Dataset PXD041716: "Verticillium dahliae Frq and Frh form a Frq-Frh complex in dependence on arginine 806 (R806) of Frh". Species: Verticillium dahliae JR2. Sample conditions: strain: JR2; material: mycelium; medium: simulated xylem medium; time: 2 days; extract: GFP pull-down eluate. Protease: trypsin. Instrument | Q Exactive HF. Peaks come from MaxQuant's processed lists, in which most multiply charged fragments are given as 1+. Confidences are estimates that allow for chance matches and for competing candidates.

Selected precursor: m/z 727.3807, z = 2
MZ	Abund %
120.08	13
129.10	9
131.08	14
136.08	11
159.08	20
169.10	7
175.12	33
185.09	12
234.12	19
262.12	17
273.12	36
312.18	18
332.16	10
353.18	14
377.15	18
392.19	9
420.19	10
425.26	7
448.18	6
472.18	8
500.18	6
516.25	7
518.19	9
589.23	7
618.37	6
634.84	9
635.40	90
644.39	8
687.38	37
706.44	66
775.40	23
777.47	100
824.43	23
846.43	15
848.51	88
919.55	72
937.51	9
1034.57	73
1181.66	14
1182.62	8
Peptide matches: {"SANFDAAAAPLLHR": "99%"}
Elemental formula: C64H100N20O19
Calculated mass: 1452.7474 Da
Cleavages seen: 11 of 13
Measured neutral mass: 1452.747 Da
Stretches of unproven order: S1-A2, P10-L11
Explained peaks:
120.08  imm. F
131.08  a2
159.08  b2
169.10  internal-AP
175.12  y1
234.12  internal-NF-CO
262.12  internal-NF
273.12  b3
312.18  y2
377.15  internal-NFD
392.19  a4
420.19  b4
425.26  y3
448.18  internal-ANFD
518.19  b5-NH3
589.23  b6-NH3
618.37  y5-NH3
635.40  y5
706.44  y6
777.47  y7
848.51  y8
919.55  y9
1034.57  y10